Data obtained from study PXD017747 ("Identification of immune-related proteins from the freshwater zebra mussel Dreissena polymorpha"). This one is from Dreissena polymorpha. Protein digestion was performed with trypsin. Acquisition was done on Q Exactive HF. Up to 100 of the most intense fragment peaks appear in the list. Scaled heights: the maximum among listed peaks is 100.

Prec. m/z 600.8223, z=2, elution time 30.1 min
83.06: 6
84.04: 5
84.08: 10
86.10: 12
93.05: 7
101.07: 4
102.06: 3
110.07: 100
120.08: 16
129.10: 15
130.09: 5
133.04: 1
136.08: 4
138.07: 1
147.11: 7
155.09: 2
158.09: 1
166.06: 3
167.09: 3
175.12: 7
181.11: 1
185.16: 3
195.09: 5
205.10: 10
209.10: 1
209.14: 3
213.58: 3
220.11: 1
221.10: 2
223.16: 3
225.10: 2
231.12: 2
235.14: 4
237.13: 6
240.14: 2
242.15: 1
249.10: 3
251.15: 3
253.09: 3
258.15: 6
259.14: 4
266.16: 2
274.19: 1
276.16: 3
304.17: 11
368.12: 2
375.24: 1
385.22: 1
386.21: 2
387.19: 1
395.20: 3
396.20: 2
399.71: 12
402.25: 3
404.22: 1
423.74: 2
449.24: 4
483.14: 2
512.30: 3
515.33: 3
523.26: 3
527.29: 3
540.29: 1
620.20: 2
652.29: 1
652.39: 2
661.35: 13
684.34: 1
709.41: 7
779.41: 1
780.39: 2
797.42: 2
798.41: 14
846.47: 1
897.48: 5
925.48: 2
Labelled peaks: imm E-H2O (84.04) | imm K-NH3 (84.08) | imm L/I (86.10) | imm Q (101.07) | imm E (102.06) | imm H (110.07) | imm F (120.08) | y1-H2O (129.10) | y1-NH3 (130.09) | y1 (147.11) | internal HG-CO (167.09) | internal HG (195.09) | b2 (205.10) | internal VH-CO (209.14) | internal VH (237.13) | internal IQ (242.15) | y2-H2O (258.15) | y2 (276.16) | b3 (304.17) | b4-H2O (385.22) | y3-H2O (386.21) | y3-NH3 (387.19) | internal HGSI (395.20) | y7^2 (399.71) | y3 (404.22) | y8^2 (449.24) | a5 (512.30) | y10^2 (527.29) | b5 (540.29) | y6 (661.35) | b7 (684.34) | b8-H2O (779.41) | y7-H2O (780.39) | b8 (797.42) | y7 (798.41) | y8 (897.48) | b9 (925.48)
Proposed peptide: FGVVHGSIQEK
ID confidence: 99%
Alternative assignments: none close
PTMs: none | Chemical formula: C54H85N15O16 | Calculated mass: 1199.6299 Da | Bond coverage: 9 of 10 | Protein match: Coactosin-like protein (DPMN_149713, A0A9D4J1C8) | Precursor neutral mass: 1199.630 Da | Order not shown by the fragments: G6-S7